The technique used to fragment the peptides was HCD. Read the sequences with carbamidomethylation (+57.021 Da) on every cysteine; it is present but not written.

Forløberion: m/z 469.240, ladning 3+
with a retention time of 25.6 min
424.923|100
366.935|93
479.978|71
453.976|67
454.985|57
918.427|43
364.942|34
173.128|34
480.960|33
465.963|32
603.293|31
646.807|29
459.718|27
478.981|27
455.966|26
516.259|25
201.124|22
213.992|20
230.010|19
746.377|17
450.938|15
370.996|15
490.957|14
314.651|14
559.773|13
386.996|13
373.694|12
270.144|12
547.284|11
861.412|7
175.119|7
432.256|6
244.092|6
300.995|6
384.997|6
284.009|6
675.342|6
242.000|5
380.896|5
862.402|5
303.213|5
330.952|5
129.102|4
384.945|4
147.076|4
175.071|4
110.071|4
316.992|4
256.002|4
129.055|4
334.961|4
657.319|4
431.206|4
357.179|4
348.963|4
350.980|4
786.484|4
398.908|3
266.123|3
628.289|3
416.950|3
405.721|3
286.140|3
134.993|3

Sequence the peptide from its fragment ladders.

Precursor m/z 469.240 at 3+ works out to 1404.698 Da neutral mass.

With water plus a proton (19.018) as the starting point, the y ladder from the C-terminus reads:
y1 175.119: +156.101 = R
y2 303.213: +128.094 = K
y3 432.256: +129.043 = E
y4 547.284: +115.028 = D
y5 675.342: +128.058 = Q
y6 746.377: +71.035 = A
y7 861.412: +115.035 = D
y8 918.427: +57.015 = G
From: last y ion; to: whole peptide (MH+); difference: 487.28 = residues left unassigned

That gives [gap 487.28]GDAQDEKR; these steps do not settle the rest.

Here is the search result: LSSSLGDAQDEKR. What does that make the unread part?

- LSSSL: calculated 487.264, observed 487.28
The whole peptide comes to 1404.684 Da, against 1404.698 measured.

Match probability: 0.90
Explained peaks:
m/z 175.119: y1 +R
m/z 303.213: y2 +K
m/z 432.256: y3 +E
m/z 547.284: y4 +D
m/z 675.342: y5 +Q
m/z 746.377: y6 +A
m/z 373.694: y6++
m/z 861.412: y7 +D
m/z 431.206: y7++
m/z 918.427: y8 +G
m/z 459.718: y8++
m/z 516.259: y9++ +L
m/z 559.773: y10++ +S
m/z 603.293: y11++ +S
m/z 646.807: y12++ +S
m/z 201.124: b2 +LS
m/z 270.144: b3-H2O
m/z 357.179: b4-H2O
m/z 173.128: a2
m/z 244.092: int(GDA)
m/z 286.140: int(LGD)